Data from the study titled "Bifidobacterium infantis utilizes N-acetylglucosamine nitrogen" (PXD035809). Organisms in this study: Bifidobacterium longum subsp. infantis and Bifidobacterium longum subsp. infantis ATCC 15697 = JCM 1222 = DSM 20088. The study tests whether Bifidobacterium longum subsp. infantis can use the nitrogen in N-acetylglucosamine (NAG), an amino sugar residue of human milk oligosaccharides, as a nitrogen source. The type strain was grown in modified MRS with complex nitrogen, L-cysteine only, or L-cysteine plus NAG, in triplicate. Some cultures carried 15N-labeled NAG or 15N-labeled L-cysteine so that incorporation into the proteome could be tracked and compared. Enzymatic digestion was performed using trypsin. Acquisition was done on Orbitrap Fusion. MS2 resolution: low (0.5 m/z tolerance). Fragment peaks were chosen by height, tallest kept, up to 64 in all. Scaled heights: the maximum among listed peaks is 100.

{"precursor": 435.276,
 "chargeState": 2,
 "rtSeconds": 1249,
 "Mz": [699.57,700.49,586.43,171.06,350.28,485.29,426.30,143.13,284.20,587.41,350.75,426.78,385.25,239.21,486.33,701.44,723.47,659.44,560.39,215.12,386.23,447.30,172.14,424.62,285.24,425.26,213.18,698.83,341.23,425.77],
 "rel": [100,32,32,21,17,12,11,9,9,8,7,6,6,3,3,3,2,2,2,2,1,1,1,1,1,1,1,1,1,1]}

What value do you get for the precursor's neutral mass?
Multiplying (m/z − 1.00728) by 2 gives a neutral mass of 868.537 Da.

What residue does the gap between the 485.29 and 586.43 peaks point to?
Subtraction gives 101.14, which matches the residue mass of threonine (T) (101.05).

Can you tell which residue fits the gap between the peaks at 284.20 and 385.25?
Gap 101.05: threonine (T), residue mass 101.05.

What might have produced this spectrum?
1. AVITPQIK 0.99

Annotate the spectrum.
y4 at 485.29; y5 at 586.43; y6 at 699.57; y6^2+ at 350.28; b2 at 171.06; b3 at 284.20; b4 at 385.25; b7 at 723.47; a2 at 143.13; parent-18^2+ at 426.30; b4 M+1 at 386.23; y4 M+1 at 486.33; y5 M+1 at 587.41; y6 M+1 at 700.49

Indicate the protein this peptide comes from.
Pyridoxamine 5'-phosphate oxidase-related, FMN-binding (Blon_1007, B7GQM3, Bifidobacterium longum), residues 2 to 9.